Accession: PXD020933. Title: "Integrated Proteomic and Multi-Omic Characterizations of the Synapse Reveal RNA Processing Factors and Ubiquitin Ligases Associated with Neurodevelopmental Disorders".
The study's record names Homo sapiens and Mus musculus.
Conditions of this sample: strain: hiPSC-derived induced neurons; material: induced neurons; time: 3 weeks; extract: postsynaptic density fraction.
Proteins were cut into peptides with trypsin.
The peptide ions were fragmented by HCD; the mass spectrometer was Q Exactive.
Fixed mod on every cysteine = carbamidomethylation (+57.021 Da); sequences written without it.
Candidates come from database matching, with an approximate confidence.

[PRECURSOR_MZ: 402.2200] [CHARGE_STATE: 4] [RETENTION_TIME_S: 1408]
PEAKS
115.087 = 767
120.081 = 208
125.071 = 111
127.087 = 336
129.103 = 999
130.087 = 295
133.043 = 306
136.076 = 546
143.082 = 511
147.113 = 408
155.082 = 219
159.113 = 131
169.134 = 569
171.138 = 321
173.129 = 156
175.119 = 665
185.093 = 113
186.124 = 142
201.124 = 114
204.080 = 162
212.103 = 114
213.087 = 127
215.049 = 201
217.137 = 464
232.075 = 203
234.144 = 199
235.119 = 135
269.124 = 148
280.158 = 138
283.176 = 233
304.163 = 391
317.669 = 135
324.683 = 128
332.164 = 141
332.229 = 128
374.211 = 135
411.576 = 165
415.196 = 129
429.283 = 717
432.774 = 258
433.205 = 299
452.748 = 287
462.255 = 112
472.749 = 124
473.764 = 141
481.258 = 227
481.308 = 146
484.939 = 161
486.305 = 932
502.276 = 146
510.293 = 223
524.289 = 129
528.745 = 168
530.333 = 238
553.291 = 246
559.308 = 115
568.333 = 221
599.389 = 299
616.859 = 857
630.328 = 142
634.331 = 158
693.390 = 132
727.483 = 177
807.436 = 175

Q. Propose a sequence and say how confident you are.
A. AAACPSSPHKIPLTR [0.99]

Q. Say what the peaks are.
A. 115.09 = a2, 125.07 = b2-H2O, 133.04 = immonium C(cam), 143.08 = b2, 175.12 = y1, 186.12 = a3, 411.58 = y11³⁺, 432.77 = y7²⁺, 486.31 = y4, 568.33 = y10²⁺, 599.39 = y5, 616.86 = y11²⁺, 634.33 = int(PSSPHK), 727.48 = y6

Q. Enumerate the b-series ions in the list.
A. b2.

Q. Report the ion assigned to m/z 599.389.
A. The peak at m/z 599.389 is y5: the last 5 residues (IPLTR), charge 1+.

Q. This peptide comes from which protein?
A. SLIT-ROBO Rho GTPase-activating protein 3 (SRGAP3, O43295, Homo sapiens), residues 889 to 903.